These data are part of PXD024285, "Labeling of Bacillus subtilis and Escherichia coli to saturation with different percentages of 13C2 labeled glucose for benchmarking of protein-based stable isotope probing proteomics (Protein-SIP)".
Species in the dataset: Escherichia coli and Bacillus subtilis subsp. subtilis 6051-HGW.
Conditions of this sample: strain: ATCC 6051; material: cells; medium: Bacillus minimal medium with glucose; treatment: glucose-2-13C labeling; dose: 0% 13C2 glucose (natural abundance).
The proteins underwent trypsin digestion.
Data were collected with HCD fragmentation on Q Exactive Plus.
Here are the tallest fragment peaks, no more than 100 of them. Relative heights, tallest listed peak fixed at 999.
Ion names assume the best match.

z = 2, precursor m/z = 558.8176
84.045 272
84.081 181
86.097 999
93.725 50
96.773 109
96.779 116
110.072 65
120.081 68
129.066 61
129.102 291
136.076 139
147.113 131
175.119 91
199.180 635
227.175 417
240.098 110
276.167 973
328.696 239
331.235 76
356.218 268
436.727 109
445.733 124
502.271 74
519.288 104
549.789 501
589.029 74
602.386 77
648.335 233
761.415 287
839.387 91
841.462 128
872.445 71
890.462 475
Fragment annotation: imm L/I at 86.097, y_2 at 276.167, a_2 at 199.180, y_7 at 890.462, b_2 at 227.175, y_6 at 761.415, imm E-H2O at 84.045, b_3 at 356.218, y_5 at 648.335, imm K-NH3 at 84.081, b_7 at 841.462, y_7 2+ at 445.733, y_7-H2O 2+ at 436.727, y_4 at 519.288, y_1 at 175.119, y_8 2+ at 502.271, y_7-H2O at 872.445
Putative peptide: ILEIEKDTR
Assignment confidence: secure, 99%
Molecular formula: C48H85N13O17
Explained intensity: 71%
Cleavages seen: 7 of 8
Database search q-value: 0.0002
From protein: Adenylosuccinate lyase (purB, P12047)
Protein positions: 59-67
Precursor neutral mass: 1115.621 Da